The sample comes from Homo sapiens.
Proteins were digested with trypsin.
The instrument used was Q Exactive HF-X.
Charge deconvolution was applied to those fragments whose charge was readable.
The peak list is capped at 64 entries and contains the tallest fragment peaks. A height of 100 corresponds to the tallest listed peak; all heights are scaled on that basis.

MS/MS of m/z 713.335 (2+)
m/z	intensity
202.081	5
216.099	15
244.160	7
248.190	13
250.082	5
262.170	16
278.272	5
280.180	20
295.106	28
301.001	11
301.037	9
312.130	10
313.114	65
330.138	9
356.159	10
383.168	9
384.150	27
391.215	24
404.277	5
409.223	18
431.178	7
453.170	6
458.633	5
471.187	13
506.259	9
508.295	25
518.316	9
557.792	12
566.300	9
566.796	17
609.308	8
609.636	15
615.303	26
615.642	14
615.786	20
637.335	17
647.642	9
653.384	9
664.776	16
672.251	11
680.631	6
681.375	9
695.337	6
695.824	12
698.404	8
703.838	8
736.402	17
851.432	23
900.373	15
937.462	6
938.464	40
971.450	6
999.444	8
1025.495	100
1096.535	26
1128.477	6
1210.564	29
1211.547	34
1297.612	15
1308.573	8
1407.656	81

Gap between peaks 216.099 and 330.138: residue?
The gap equals 114.039 and corresponds to asparagine (N), which has a residue mass of 114.043.

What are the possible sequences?
QSNASSDVEVEEK[Label:2H(4)] 99%

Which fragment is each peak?
m/z 202.081: internal-SN
m/z 216.099: b2
m/z 262.170: y2-18
m/z 280.180: y2
m/z 312.130: b3-18
m/z 313.114: b3-17
m/z 330.138: b3
m/z 383.168: b4-18
m/z 384.150: b4-17
m/z 391.215: y3-18
m/z 409.223: y3
m/z 431.178: internal-SDVE
m/z 471.187: b5-17
m/z 508.295: y4
m/z 637.335: y5
m/z 672.251: b7-18
m/z 736.402: y6
m/z 851.432: y7
m/z 900.373: b9-18
m/z 938.464: y8
m/z 999.444: b10-18
m/z 1025.495: y9
m/z 1096.535: y10
m/z 1128.477: b11-18
m/z 1210.564: y11
m/z 1211.547: y11 M+1
m/z 1297.612: y12

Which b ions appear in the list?
b2 and b3.